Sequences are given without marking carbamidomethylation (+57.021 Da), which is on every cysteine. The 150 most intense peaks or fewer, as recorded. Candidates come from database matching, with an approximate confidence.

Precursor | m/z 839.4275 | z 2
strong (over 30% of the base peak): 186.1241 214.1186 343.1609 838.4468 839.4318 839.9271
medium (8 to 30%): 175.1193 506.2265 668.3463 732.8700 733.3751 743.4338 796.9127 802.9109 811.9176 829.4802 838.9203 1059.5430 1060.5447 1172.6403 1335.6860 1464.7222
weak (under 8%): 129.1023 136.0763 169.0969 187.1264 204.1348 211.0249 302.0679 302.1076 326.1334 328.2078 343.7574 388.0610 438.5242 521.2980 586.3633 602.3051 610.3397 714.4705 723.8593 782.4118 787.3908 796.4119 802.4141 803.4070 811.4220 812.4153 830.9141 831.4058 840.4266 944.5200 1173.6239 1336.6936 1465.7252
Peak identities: b2 at 214.1186, a2 at 186.1241, b3 at 343.1609, y9 at 1059.5430, y10 at 1172.6403, y11++ at 668.3463, y12++ at 732.8700, y11 at 1335.6860, y12 at 1464.7222, b4 at 506.2265, y1 at 175.1193, y12++ isotope at 733.3751, y9 isotope at 1060.5447, y7 at 829.4802, y6 at 714.4705, immonium Y at 136.0763, y11 isotope at 1336.6936, parent-NH3++ at 830.9141, y8 at 944.5200, y12 isotope at 1465.7252, b3-NH3 at 326.1334, y5 at 586.3633, y13++ at 782.4118, y12-H2O++ at 723.8593, a2 isotope at 187.1264
Candidate peptides:
- NVEYIDDDKQGIIR (99%)
Elemental formula: C72H116N20O26; Monoisotopic mass: 1676.8370 Da; Mass error: +2.1 ppm; Share of listed intensity explained: 51%; Cleavages seen: 10 of 13; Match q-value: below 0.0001; Taxon: Liquorilactobacillus hordei; Neutral mass: 1676.840 Da

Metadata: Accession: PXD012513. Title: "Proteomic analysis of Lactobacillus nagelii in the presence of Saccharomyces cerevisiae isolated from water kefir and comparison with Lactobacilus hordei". Sample conditions: organism: Liquorilactobacillus hordei; strain: TMW 1.1822; material: whole culture cells; treatment: none (single culture); time: 10 hour; medium: water kefir medium. Proteins were proteolysed with trypsin. Recorded with HCD fragmentation (instrument: Q Exactive HF).